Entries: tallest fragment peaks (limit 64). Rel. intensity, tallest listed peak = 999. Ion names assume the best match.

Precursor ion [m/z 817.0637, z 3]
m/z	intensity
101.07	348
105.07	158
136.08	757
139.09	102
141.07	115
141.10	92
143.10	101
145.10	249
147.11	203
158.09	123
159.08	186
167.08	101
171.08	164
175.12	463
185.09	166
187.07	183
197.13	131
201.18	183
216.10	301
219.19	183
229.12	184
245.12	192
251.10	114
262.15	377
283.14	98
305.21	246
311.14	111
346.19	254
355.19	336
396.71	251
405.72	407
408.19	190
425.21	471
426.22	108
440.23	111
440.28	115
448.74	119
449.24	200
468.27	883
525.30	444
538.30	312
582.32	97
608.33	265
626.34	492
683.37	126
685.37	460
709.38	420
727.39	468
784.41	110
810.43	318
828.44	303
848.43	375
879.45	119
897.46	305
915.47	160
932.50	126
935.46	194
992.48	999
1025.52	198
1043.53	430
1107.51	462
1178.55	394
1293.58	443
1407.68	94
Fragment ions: 175.12 is y(1), 262.15 is y(2), 425.21 is y(3), 538.30 is y(4), 685.37 is y(5), 848.43 is y(6), 935.46 is y(7), 992.48 is y(8), 1107.51 is y(9), 1178.55 is y(10), 1293.58 is y(11), 468.27 is b(1), 525.30 is b(2), 626.34 is b(3), 727.39 is b(4), 828.44 is b(5), 915.47 is b(6), 1043.53 is b(7), 158.09 is y(1)-NH3, 245.12 is y(2)-NH3, 408.19 is y(3)-NH3, 608.33 is b(3)-H2O, 709.38 is b(4)-H2O, 810.43 is b(5)-H2O, 897.46 is b(6)-H2O, 1025.52 is b(7)-H2O, 440.28 is a(1), 141.07 is internal-GT-H2O, 159.08 is internal-GT, 187.07 is internal-DA, 216.10 is internal-SQ, 229.12 is internal-LD, 251.10 is internal-SY, 283.14 is internal-YF-CO, 311.14 is internal-YF, 101.07 is immonium Q, 136.08 is immonium Y
Candidate sequences: {"[iTRAQ8plex]-YGTTTSQLDADGSYFLYSR": "confident"}
Bonds covered: 18 of 18
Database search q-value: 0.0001
Observed mass: 2448.169 Da

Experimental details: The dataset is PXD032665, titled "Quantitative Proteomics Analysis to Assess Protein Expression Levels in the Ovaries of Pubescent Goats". This sample is of Capra hircus origin. Recorded for this sample: strain: Anhui white goat; material: ovary; itraq mix: prepubertal and pubertal ovaries. Digestion protease: trypsin. These spectra were measured on Q Exactive HF.